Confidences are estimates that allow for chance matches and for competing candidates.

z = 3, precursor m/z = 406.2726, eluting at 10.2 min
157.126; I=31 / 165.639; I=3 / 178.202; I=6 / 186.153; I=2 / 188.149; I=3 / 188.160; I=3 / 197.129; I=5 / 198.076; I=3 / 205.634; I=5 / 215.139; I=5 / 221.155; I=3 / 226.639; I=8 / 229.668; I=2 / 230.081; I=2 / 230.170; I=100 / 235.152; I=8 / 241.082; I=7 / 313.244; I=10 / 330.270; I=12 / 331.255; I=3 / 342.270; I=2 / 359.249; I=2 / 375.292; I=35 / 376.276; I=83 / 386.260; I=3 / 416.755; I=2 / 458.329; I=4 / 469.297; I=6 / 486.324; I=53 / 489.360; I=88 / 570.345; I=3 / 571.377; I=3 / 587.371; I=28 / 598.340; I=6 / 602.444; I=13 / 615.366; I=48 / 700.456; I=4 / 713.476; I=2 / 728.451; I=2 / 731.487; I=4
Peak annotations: 230.170: whole tag, 359.249: y1-NH3, 376.276: y1, 489.360: y2, 587.371: a4, 598.340: b4-NH3, 602.444: y3, 615.366: b4, 700.456: a5, 728.451: b5
Proposed sequence: [+229.1629]-QLGSILK[+229.1629]
Match confidence: very low, 35%
Other candidates: AEGK[+229.1629]IIK[+229.1629] [very low, 20%]
Precursor neutral mass: 1215.796 Da

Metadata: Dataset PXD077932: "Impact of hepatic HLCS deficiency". organism=Mus musculus. Digestion protease: trypsin. Which instrument and fragmentation? Orbitrap Fusion Lumos and HCD.